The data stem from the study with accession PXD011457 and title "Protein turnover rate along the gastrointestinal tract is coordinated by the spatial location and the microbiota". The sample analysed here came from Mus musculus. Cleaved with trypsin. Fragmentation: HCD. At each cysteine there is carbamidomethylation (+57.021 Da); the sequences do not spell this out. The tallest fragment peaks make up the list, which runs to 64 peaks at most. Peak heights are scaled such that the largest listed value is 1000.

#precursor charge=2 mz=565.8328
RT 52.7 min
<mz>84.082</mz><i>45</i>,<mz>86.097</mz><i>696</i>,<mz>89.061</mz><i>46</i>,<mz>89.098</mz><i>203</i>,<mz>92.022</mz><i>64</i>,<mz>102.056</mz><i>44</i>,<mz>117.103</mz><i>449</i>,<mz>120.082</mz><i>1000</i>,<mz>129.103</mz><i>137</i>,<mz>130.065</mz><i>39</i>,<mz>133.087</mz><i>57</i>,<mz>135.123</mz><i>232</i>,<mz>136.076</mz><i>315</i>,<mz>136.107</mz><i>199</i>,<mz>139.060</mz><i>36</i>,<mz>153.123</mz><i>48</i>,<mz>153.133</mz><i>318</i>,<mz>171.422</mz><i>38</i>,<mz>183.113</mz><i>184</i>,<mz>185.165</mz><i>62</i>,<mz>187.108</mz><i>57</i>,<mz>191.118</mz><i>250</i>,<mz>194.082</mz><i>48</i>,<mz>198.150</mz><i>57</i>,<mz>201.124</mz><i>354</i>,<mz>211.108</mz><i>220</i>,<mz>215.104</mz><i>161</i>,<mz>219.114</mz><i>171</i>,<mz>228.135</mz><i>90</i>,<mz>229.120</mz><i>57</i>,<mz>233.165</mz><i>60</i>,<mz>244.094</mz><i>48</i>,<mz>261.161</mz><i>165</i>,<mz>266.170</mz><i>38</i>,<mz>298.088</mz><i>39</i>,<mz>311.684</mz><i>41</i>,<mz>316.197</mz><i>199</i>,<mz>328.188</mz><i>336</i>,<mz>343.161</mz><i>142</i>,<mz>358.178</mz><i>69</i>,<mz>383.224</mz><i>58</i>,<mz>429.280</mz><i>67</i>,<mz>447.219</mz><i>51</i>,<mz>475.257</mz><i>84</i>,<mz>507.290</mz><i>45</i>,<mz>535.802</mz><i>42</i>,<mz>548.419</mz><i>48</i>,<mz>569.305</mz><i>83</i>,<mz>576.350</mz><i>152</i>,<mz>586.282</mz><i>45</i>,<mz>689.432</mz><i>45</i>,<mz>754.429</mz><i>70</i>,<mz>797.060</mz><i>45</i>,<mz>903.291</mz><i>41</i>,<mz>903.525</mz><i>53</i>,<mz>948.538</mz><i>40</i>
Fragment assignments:
m/z 153.133: y1
m/z 316.197: y2
m/z 429.280: y3
m/z 576.350: y4
m/z 689.432: y5
m/z 903.525: y7
m/z 228.135: b2
m/z 343.161: b3
m/z 135.123: y1-H2O
m/z 136.107: y1-NH3
m/z 507.290: y8-H2O^2
m/z 211.108: b2-NH3
m/z 187.108: int(DV-CO)
m/z 215.104: int(DV)
m/z 233.165: int(LF-CO)
m/z 244.094: int(QD)
m/z 261.161: int(LF)
m/z 328.188: int(DVL)
m/z 475.257: int(DVLF)
m/z 86.097: Imm-L/I
m/z 120.082: Imm-F
m/z 136.076: Imm-Y
ID: VQDVLFLYK(+6) - confident
Formula: C49[13C]6H85N11O14; Mass error: +2.8 ppm; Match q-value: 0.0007; Precursor neutral mass: 1129.651 Da; Order not fixed by the main ion series: V1-Q2